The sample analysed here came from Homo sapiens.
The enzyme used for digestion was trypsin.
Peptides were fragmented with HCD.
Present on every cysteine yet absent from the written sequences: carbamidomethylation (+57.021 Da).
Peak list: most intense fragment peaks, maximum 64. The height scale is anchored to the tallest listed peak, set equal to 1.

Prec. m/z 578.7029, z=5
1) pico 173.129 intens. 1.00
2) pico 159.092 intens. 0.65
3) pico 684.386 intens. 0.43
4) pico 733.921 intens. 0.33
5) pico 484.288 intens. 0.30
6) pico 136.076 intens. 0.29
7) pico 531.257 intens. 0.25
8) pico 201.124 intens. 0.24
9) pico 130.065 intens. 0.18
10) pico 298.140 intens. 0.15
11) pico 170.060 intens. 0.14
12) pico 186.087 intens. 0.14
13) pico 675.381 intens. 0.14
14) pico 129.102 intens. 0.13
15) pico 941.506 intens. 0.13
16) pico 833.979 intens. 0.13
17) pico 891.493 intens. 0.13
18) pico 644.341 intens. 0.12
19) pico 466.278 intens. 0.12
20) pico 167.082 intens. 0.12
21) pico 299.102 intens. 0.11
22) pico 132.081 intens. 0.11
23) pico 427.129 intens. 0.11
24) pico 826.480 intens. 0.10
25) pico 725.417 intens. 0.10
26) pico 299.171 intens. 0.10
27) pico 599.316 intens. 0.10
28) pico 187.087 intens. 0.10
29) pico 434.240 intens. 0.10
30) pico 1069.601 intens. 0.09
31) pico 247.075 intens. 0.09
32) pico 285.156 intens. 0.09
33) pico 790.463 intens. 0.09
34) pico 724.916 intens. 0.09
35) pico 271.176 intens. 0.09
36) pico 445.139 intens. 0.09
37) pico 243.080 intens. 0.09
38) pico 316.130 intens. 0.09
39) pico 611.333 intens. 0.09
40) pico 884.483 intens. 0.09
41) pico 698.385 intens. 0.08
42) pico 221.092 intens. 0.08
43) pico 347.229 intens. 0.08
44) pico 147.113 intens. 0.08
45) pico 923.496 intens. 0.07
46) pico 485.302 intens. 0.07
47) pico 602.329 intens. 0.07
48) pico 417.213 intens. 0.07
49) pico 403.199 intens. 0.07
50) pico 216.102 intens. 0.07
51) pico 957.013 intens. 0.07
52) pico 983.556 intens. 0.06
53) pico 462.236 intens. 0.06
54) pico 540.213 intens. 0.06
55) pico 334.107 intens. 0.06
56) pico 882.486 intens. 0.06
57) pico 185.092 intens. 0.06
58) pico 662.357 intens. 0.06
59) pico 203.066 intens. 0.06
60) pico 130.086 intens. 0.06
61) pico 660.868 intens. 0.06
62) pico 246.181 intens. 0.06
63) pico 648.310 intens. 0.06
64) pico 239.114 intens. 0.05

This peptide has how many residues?
Peptide length = 26 residues.

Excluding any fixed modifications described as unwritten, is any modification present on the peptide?
Negative.

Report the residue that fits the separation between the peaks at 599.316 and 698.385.
Gap 99.069: valine (V), residue mass 99.068.

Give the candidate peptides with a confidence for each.
1. SLYGAGLWEMDSLVGQIKDKVDHTVK: confident, 99%

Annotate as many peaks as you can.
m/z 129.102: y1-18
m/z 130.086: y1-17
m/z 136.076: immonium Y
m/z 147.113: y1
m/z 159.092: immonium W
m/z 173.129: a2
m/z 186.087: int GQ
m/z 201.124: b2
m/z 203.066: int DS
m/z 221.092: int YG
m/z 239.114: int HT
m/z 246.181: y2
m/z 247.075: int MD
m/z 285.156: int VGQ
m/z 299.171: int GQI
m/z 316.130: int WE
m/z 334.107: int MDS
m/z 347.229: y3
m/z 403.199: b4-18
m/z 466.278: y4-18
m/z 484.288: y4
m/z 531.257: b6-18
m/z 599.316: y5
m/z 644.341: b7-18
m/z 662.357: b7
m/z 675.381: y12-18^2
m/z 684.386: y12^2
m/z 698.385: y6
m/z 724.916: y13-18^2
m/z 725.417: y13-18^2+i
m/z 733.921: y13^2
m/z 790.463: y14^2
m/z 826.480: y7
m/z 833.979: y15^2
m/z 882.486: y16-18^2
m/z 891.493: y16^2
m/z 923.496: y8-18
m/z 941.506: y8
m/z 957.013: y17^2
m/z 1069.601: y9

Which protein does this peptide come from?
Arylsulfatase G (ARSG, Q96EG1), residues 267 to 292.

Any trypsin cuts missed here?
No cut occurred after K18 and K20, so the count is 2.